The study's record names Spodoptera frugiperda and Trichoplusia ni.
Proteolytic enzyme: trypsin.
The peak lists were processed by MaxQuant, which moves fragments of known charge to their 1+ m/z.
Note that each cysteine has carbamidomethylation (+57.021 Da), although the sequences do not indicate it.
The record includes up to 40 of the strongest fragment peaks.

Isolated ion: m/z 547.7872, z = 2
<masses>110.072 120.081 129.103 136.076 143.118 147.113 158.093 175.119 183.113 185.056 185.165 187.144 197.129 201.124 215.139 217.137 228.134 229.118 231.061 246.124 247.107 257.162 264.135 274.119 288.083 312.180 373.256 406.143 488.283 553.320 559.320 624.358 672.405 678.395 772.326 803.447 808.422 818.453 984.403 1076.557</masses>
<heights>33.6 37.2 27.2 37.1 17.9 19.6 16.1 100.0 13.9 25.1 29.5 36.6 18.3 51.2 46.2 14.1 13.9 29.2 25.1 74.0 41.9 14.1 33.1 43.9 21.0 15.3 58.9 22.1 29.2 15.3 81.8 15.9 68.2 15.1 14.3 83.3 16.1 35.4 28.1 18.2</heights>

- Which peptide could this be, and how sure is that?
  QYMLADVVR
Match confidence: secure, 99%
Lower-ranked matches: none

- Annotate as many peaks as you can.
  175.119 [y1], 803.447 [y7], 559.320 [y5], 672.405 [y6], 373.256 [y3], 274.119 [b2-H2O], 136.076 [imm. Y], 264.135 [a2], 488.283 [y4], 406.143 [b3-NH3], 158.093 [y1-NH3], 257.162 [y2-NH3]

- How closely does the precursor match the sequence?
  Theoretical m/z 547.7868; mass error +0.8 ppm.

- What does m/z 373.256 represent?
  What appears at m/z 373.256 is y3, namely the last 3 residues (VVR), charge 1+.

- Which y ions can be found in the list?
  y1, y3, y4, y5, y6 and y7.

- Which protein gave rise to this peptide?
  Sister chromatid cohesion protein PDS5 homolog B isoform X1 (LOC118277747, A0A9R0ER79, Spodoptera frugiperda), residues 961 to 969; number of other genes with the same peptide: 2.